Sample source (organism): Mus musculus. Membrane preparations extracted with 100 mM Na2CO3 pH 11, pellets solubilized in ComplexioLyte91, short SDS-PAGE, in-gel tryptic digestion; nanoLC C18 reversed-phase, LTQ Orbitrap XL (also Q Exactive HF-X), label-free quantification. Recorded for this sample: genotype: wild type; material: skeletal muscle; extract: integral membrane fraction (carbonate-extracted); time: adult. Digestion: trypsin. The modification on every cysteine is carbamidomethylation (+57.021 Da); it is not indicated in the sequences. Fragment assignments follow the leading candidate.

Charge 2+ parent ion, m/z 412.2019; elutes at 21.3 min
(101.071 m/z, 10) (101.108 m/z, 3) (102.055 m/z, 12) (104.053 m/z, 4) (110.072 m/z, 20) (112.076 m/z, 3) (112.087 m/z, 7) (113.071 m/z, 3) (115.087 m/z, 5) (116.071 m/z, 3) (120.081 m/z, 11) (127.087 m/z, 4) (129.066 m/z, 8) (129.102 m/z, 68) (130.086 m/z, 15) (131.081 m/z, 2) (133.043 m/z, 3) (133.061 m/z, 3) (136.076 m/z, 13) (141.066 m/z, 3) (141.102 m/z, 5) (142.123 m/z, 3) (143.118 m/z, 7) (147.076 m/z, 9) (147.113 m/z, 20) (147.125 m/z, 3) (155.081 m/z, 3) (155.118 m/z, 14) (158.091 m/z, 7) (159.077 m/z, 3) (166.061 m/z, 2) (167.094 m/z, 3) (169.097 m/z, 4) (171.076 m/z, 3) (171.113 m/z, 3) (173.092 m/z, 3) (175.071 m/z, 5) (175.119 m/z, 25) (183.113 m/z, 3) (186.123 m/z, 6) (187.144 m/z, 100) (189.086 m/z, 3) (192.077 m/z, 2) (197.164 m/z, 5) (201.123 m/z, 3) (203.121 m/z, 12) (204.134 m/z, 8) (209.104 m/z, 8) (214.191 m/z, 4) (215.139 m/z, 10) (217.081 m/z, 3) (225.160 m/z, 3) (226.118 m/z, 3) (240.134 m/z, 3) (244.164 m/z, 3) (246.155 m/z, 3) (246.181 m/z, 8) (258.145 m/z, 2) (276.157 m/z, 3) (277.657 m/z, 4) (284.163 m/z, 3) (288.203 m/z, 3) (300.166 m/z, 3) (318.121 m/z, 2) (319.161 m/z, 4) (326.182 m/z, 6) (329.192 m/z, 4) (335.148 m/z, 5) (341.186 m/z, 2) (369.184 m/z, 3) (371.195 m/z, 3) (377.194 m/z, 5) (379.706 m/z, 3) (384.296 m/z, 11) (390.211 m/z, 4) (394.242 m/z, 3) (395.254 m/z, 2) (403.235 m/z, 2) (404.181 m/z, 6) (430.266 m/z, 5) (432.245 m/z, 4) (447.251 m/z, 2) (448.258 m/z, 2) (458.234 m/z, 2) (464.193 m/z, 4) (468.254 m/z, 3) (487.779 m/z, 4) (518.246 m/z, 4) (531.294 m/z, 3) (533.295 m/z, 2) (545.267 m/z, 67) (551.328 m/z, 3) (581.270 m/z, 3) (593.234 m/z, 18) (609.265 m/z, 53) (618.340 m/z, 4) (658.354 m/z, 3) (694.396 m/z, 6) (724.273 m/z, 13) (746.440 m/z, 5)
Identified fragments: 102.055 -> immonium E, 104.053 -> immonium M, 112.087 -> immonium R-NH3, 158.091 -> y1-NH3, 175.119 -> y1, 187.144 -> a2, 215.139 -> b2, 246.155 -> y2, 284.163 -> b3-H2O, 329.192 -> y3-CH4SO, 458.234 -> y4-CH4SO, 545.267 -> y5-CH4SO, 609.265 -> y5, 658.354 -> y6-CH4SO
Rank 1: TISEM[Oxidation]AR (75%) / something else (25%)
Neutral mass: 822.389 Da